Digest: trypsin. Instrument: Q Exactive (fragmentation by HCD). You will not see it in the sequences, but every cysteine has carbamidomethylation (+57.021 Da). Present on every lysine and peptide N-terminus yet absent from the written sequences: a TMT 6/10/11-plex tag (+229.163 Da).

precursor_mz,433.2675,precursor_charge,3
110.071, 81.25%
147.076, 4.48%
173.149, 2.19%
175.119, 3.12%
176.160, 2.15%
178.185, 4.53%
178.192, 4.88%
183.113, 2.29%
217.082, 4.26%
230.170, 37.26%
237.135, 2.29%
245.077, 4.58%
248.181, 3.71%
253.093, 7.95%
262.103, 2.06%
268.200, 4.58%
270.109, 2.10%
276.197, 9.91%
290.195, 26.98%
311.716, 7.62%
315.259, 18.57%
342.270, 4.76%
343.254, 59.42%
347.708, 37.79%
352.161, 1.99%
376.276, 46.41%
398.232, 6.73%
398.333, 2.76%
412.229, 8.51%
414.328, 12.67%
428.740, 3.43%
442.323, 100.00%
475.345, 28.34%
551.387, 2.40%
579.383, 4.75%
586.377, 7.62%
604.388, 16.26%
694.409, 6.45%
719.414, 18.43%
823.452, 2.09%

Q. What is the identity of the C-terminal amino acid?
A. Lysine (K)

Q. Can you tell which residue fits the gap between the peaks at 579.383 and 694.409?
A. Taking the difference yields 115.026, in agreement with aspartate (D), residue mass 115.027.

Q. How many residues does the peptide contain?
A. Residues: 7.

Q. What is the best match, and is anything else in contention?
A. IVHDEVK
Confidence: secure, 99%
Other contenders: none close

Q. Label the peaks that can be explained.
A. 376.276 = y1, 475.345 = y2, 604.388 = y3, 719.414 = y4, 428.740 = y5(2+), 343.254 = b1, 442.323 = b2, 579.383 = b3, 290.195 = b3(2+), 694.409 = b4, 347.708 = b4(2+), 823.452 = b5, 412.229 = b5(2+), 586.377 = y3-18, 315.259 = a1, 414.328 = a2, 551.387 = a3, 217.082 = internal DE-28, 237.135 = internal VH, 245.077 = internal DE, 253.093 = internal HD, 352.161 = internal VHD, 110.071 = immonium H, 230.170 = intact tag

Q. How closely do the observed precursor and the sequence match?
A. The mass error is 0.0 ppm, as the calculated m/z is 433.2675.